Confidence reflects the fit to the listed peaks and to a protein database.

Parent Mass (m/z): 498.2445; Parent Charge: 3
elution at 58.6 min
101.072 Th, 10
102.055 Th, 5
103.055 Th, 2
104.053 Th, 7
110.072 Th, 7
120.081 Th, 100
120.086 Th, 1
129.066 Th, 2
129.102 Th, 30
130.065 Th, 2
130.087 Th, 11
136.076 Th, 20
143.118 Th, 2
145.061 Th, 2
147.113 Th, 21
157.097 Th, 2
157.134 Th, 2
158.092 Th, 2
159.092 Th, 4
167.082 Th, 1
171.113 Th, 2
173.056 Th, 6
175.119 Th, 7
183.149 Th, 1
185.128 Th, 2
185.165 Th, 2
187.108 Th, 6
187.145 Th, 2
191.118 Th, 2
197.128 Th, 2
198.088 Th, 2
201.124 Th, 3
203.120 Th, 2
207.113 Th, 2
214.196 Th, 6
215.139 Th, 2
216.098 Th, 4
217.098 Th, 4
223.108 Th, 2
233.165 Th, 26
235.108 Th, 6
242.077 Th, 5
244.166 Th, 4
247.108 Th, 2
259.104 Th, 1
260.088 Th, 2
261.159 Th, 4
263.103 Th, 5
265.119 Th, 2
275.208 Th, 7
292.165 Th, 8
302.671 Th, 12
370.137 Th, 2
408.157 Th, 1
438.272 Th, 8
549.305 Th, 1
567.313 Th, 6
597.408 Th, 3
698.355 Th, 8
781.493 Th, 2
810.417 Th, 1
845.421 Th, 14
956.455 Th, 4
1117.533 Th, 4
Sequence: LFDGSQFMEYKK
ID confidence: very high, 99%
Calculated monoisotopic mass: 1491.7068 Da
Cleavages seen: 8 of 11
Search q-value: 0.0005
Precursor neutral mass: 1491.712 Da
Interpreted peaks:
101.072 immonium Q
102.055 immonium E
104.053 immonium M
120.081 immonium F
129.102 y1-H2O
130.087 y1-NH3
136.076 immonium Y
145.061 int. GS
147.113 y1
173.056 int. DG
198.088 int. SQ-H2O
216.098 int. SQ
233.165 a2
235.108 int. FD-CO
242.077 int. DGS-H2O
260.088 int. DGS
261.159 b2
263.103 int. FD
275.208 y2
292.165 int. YK
408.157 int. FME
438.272 y3
549.305 y4-H2O
567.313 y4
698.355 y5
845.421 y6
956.455 y7-NH3
1117.533 y9

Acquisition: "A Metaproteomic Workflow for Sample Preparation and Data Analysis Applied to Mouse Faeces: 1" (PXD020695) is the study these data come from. Recorded for this sample: organism: mouse gut metagenome; material: faeces. Digestion enzyme: trypsin. Tandem mass spectra were obtained on Q Exactive HF by means of HCD fragmentation.